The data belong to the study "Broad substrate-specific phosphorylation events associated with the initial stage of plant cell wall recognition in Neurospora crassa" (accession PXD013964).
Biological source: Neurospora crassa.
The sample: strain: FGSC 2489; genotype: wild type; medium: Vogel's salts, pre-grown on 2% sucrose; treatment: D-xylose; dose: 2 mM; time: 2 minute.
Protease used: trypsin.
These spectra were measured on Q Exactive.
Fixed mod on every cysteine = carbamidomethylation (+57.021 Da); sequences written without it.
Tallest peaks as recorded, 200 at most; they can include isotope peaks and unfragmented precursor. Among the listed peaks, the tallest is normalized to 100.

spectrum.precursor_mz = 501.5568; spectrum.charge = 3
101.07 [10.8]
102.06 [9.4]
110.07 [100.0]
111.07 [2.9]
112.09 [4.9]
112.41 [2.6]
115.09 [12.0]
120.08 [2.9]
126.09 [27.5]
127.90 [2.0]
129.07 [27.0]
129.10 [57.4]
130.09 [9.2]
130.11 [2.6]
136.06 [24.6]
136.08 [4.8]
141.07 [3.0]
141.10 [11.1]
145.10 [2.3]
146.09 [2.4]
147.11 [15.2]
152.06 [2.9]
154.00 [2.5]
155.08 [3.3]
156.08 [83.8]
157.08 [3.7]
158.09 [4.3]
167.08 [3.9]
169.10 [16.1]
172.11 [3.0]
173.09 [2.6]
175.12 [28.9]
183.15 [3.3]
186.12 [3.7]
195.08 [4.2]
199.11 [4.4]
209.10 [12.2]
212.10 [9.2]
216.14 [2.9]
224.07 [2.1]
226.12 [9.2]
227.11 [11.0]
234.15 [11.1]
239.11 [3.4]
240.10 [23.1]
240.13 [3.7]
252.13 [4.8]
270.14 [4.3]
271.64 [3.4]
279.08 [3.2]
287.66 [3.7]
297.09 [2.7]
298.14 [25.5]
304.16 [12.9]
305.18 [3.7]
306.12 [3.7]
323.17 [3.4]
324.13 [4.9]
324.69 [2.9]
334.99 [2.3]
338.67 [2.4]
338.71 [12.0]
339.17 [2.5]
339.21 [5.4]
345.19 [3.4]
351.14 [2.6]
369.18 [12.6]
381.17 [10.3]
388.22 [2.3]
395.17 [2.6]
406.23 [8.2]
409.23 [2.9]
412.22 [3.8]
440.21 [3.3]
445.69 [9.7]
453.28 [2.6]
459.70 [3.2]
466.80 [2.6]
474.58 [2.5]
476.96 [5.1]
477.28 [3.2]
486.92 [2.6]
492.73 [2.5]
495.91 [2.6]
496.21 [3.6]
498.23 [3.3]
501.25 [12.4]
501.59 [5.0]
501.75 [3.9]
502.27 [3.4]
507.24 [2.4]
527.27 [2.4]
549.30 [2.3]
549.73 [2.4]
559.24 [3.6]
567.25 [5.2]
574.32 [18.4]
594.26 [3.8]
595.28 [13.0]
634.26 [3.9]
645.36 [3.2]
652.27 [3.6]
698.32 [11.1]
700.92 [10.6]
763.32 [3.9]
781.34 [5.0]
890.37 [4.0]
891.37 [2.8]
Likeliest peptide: QQEQAHGEPEAAAH
Estimated confidence: 0.99
Alternative assignments: none
Mods: none
Theoretical neutral mass: 1501.6546 Da
Precursor mass error: -4.0 ppm
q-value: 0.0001
From protein: NADH:ubiquinone oxidoreductase 10.4kD subunit (nuo10.4, Q7RXW4)
Position in protein: 79-92
Organism: Neurospora crassa
Order not fixed by the main ion series: Q1-E3, Q4-A5, G7-E8
Peaks accounted for: 101.07 = a1 | 102.06 = imm(E) | 110.07 = imm(H) | 111.07 = imm(H) 13C | 156.08 = y1 | 157.08 = y1 13C | 209.10 = y2-H2O | 227.11 = y2 | 239.11 = b2-H2O | 240.10 = b2-NH3 | 298.14 = y6²⁺ | 306.12 = int HGE-H2O | 324.13 = int HGE | 369.18 = y4 | 381.17 = b7-H2O²⁺ | 395.17 = int AHGE | 440.21 = int PEAAA | 445.69 = b8-H2O²⁺ | 459.70 = y9²⁺ | 496.21 = b4-H2O | 498.23 = y5 | 559.24 = y11²⁺ | 567.25 = b5-H2O | 594.26 = b11-H2O²⁺ | 595.28 = y6 | 763.32 = y8-H2O | 781.34 = y8 | 890.37 = b8-H2O